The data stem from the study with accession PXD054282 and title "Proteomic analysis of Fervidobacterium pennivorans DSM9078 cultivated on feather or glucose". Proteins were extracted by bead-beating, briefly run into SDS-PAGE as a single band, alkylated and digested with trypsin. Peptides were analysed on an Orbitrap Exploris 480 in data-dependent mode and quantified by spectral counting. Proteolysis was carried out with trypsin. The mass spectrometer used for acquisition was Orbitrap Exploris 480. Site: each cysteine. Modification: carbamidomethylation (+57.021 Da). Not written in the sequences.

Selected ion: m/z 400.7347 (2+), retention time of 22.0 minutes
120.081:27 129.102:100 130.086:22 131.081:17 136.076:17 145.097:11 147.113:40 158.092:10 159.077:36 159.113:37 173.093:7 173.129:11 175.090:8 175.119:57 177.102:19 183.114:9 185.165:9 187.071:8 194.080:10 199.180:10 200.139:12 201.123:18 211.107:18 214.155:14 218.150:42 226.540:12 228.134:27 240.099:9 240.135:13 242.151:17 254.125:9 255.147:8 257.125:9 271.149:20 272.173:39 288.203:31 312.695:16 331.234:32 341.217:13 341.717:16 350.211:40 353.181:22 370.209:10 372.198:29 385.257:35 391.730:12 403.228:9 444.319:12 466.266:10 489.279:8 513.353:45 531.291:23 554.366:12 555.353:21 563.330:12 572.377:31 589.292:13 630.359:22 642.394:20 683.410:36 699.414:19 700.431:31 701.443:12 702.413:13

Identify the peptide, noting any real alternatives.
TGEKLPR
Reliability: 99%

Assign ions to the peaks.
a2 = 131.08, y1-NH3 = 158.09, b2 = 159.08, y1 = 175.12, y2-NH3 = 255.15, y2 = 272.17, y5-H2O++ = 312.70, y6++ = 350.21, y3 = 385.26, precursor-H2O++ = 391.73, y4 = 513.35, y5 = 642.39, y6 = 699.41

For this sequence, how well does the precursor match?
That is an error of -0.4 ppm, since the calculated m/z is 400.7349.